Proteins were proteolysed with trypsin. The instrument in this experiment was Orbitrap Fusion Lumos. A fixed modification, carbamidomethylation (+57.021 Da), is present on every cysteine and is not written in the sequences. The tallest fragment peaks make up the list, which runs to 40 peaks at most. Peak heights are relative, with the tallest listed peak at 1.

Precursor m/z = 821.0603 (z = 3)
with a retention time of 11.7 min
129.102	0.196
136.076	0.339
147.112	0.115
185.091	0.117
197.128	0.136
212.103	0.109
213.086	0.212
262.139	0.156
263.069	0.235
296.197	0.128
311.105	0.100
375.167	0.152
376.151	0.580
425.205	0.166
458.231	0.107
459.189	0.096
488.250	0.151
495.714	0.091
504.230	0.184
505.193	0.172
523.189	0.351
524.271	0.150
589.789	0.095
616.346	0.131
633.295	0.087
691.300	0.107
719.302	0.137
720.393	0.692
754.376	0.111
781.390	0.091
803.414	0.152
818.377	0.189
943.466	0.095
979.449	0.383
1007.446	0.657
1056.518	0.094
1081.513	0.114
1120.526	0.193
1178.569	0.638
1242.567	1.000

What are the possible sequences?
M(+15.99)DLEKPNYIVPDYM(+15.99)PVVYDK [confident]

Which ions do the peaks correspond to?
y1-18	129.102
imm. Y	136.076
y1	147.112
internal PD-28	185.091
internal VP	197.128
internal PN	212.103
internal PD	213.086
y2	262.139
b2	263.069
internal PVV	296.197
internal YM(+15.99)	311.105
internal PNY	375.167
b3	376.151
y3	425.205
internal PNYI	488.250
b8-17^2	495.714
b8^2	504.230
b4	505.193
y4	524.271
b5	633.295
internal PDYM(+15.99)PV	719.302
y6	720.393
a8	979.449
b8	1007.446
y9-64	1081.513
b9	1120.526
y10-64	1178.569
y10	1242.567

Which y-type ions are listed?
y1, y2, y3, y4, y6 and y10.